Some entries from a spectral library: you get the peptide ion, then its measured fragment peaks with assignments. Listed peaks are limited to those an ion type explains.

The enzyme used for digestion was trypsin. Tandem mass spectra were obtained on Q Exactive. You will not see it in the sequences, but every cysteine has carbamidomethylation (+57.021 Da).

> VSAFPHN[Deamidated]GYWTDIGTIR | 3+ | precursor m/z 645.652
110.072	55	imm H
120.081	100	imm F
136.076	30	imm Y
158.092	5	y1-NH3
159.092	62	imm W
159.113	47	a2
169.097	28	b2-H2O
175.119	41	y1
187.108	17	b2
215.138	6	int TI
240.134	22	b3-H2O
253.094	7	int HN[Deamidated]
258.144	4	b3
271.176	8	y2-NH3
350.148	10	int YW
407.168	8	int GYW
428.257	9	y4-H2O
446.272	69	y4
559.357	91	y5
570.227	10	int PHN[Deamidated]GY
639.326	7	b6
674.380	48	y6
708.342	7	y12-H2O²⁺
717.337	35	y12²⁺
765.869	11	y13²⁺
775.435	42	y7
961.513	31	y8
974.432	8	b9
1181.586	42	y10
1278.605	8	y11-H2O
1296.628	66	y11
Est. probability: 99%